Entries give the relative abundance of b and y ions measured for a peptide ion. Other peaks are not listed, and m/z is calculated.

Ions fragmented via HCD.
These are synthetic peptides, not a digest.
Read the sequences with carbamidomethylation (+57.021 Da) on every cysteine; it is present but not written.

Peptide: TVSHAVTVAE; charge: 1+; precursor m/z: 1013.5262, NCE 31
496.251(9999) = b5
595.320(6899) = b6
696.367(3501) = b7
425.214(2800) = b4
795.436(2099) = b8
866.473(1700) = b9
813.410(600) = y8
726.378(500) = y7

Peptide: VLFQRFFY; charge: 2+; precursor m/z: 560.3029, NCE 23
907.446(9999) = y6
213.160(4799) = b2
454.227(2800) = y6++
182.081(2300) = y1
938.525(2099) = b7
791.456(1899) = b6
760.378(1800) = y5
329.150(1500) = y2
1020.530(1300) = y7
632.319(800) = y4
469.766(700) = b7++
510.769(700) = y7++
360.228(400) = b3
396.232(400) = b6++
644.388(400) = b5

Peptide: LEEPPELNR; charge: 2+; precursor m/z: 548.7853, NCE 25
363.201(9999) = y6++
725.394(8500) = y6
243.134(5297) = b2
854.437(3701) = y7
372.177(2400) = b3
628.341(2099) = y5
314.674(1899) = y5++
695.325(1000) = b6
427.722(800) = y7++
289.162(600) = y2
402.246(500) = y3
983.479(400) = y8
175.119(300) = y1
531.289(300) = y4
469.229(200) = b4
492.243(200) = y8++

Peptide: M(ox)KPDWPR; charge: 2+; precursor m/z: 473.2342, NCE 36
670.331(9999) = y5
458.251(7402) = y3
175.119(1700) = y1
272.172(1200) = y2
573.278(1000) = y4
276.138(800) = b2
335.669(600) = y5++
798.426(200) = y6
488.217(100) = b4

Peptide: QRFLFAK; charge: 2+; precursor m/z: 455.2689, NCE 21
763.425(9999) = b6
147.113(6098) = y1
692.388(5400) = b5
218.150(3300) = y2
545.319(2300) = b4
365.218(1400) = y3
346.698(600) = b5++
382.216(600) = b6++
625.371(500) = y5
285.167(400) = b2
432.235(300) = b3
391.240(200) = y6++
478.302(200) = y4

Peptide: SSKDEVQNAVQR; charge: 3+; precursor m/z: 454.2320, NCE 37
587.326(9999) = y5
402.246(7402) = y3
175.119(7201) = y1
303.178(5898) = y2
547.236(5698) = b5
473.283(5600) = y4
418.193(3100) = b4
646.304(2700) = b6
715.385(1500) = y6
175.071(900) = b2
774.363(600) = b7

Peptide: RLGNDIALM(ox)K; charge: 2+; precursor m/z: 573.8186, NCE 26
853.489(9999) = b8
556.284(8568) = b5
294.148(7143) = y2
740.405(7143) = b7
147.113(4284) = y1
591.353(4284) = y5
407.232(2856) = y3
669.368(2856) = b6
1000.524(2856) = b9
370.706(1428) = b7++
427.248(1428) = b8++
478.269(1428) = y4
500.766(1428) = b9++